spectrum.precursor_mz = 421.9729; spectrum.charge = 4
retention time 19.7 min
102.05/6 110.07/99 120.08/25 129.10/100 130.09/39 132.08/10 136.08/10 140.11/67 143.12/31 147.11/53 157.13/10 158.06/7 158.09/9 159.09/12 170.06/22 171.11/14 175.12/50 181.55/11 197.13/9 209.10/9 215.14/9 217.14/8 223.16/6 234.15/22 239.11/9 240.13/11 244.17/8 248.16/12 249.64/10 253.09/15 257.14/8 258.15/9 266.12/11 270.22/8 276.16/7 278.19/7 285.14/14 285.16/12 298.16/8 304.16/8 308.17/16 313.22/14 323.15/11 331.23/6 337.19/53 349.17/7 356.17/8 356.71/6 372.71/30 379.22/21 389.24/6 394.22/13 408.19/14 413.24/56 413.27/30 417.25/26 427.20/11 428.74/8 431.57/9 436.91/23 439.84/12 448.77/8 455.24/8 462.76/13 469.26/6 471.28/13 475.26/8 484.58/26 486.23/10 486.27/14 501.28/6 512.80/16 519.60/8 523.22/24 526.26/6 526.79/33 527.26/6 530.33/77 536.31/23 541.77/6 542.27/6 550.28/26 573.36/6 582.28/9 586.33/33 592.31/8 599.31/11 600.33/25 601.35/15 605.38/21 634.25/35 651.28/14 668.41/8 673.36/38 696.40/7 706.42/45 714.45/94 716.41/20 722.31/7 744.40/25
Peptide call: C(cam)RRPAVK(prop)QFHDSK
Est. probability: 60%
Lower-ranked matches: something else - 40%
Neutral mass: 1683.862 Da
Marked peaks: 129.10 is y1-H2O, 110.07 is immonium H, 147.11 is y1, 130.09 is y1-NH3, 526.79 is b8^2, 484.58 is b11^3, 600.33 is b9^2, 120.08 is immonium F, 234.15 is y2, 462.76 is b7^2, 486.23 is y4, 349.17 is y3

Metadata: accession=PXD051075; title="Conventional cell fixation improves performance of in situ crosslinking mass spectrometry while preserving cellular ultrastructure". Species in the dataset: Escherichia coli and Homo sapiens. Experimental condition: strain: A549; material: cells; treatment: 4% formaldehyde fixation; dose: 1 mM labeling reagent; time: 30 min labeling; medium: Ham's F-12K with 10% FBS. Digestion protease: trypsin. Fragmentation was carried out by HCD, with Orbitrap Eclipse as the instrument.